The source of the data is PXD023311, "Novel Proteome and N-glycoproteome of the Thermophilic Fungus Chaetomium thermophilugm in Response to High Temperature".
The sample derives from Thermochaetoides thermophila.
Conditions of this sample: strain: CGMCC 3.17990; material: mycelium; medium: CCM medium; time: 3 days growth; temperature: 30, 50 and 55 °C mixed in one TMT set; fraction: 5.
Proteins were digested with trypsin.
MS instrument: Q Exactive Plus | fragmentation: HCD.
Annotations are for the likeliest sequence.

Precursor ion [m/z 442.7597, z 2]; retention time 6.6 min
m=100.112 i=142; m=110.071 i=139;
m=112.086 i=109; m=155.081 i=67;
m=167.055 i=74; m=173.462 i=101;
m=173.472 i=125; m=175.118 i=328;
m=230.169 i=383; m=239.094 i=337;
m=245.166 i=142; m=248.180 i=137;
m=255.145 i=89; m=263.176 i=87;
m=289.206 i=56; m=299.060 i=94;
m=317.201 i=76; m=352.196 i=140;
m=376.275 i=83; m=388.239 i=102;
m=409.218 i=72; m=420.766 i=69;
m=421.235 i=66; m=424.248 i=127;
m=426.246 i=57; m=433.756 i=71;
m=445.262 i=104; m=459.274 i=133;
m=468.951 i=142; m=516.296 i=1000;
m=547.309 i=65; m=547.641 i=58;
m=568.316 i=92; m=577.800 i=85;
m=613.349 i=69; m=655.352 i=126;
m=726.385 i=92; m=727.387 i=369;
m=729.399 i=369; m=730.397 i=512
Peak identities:
y(1) +R	175.118
y(4) +GPP	426.246
y(6) +AA	568.316
b(1) +[TMT6plex]-S	317.201
b(2) +A	388.239
b(3) +A	459.274
b(4) +G	516.296
b(5) +P	613.349
y(2)-17	255.145
y(3)-17	352.196
y(4)-17	409.218
a(1)	289.206
p-18^2+	433.756
Imm-R-17	112.086
whole tag	230.169
Proposed peptides:
- [TMT6plex]-SAAGPPR, 99%
Elemental formula: C35[13C]4H66N11[15N]O11; Calculated mass: 883.5079 Da; Precursor mass error: -3.4 ppm; Intensity explained: 43%; Bonds covered: 6 of 6; Species: Chaetomium thermophilum; Observed mass: 883.505 Da; Stretches of unproven order: none